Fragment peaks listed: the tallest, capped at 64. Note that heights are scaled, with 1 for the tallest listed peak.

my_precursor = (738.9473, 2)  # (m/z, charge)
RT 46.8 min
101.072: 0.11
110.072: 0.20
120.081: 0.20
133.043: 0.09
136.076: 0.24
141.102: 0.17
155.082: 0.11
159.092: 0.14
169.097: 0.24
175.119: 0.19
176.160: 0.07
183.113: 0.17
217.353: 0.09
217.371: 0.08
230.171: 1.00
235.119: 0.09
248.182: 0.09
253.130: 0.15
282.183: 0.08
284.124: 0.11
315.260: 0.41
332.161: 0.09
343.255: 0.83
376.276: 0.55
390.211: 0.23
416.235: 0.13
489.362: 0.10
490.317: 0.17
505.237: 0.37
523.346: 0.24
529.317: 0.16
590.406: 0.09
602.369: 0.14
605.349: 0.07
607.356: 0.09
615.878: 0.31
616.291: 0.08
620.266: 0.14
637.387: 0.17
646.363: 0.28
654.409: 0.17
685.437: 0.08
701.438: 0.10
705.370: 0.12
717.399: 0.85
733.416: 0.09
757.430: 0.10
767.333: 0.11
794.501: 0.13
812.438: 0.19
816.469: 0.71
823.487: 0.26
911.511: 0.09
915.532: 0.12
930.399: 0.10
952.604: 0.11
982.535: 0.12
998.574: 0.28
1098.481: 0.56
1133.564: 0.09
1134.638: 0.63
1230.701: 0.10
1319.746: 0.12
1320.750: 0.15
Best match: [+229.1629]-LPVDSVFNK[+229.1629], high, 99%
Modifications: a TMT 6/10/11-plex tag on the N-terminus and a TMT 6/10/11-plex tag on K9 | Share of listed intensity explained: 32% | Bond coverage: 5 of 8 | Order not fixed by the main ion series: P2-D4, S5-V6
Peak annotations:
230.171 → tag ion
343.255 → b1
1134.638 → y8
376.276 → y1
315.260 → a1
823.487 → y5
120.081 → Imm-F
654.409 → b4
637.387 → y3
490.317 → y2

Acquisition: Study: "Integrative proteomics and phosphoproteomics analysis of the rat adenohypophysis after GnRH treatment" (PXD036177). The analysed material came from Rattus norvegicus. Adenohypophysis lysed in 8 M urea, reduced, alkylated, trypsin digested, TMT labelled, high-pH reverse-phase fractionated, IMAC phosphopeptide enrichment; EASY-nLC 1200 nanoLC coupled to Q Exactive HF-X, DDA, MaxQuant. Conditions of this sample: material: adenohypophysis; multiplexed conditions: negative control and GnRH (gonadorelin) treated. The peptides result from digestion with trypsin. The fragmentation method was HCD.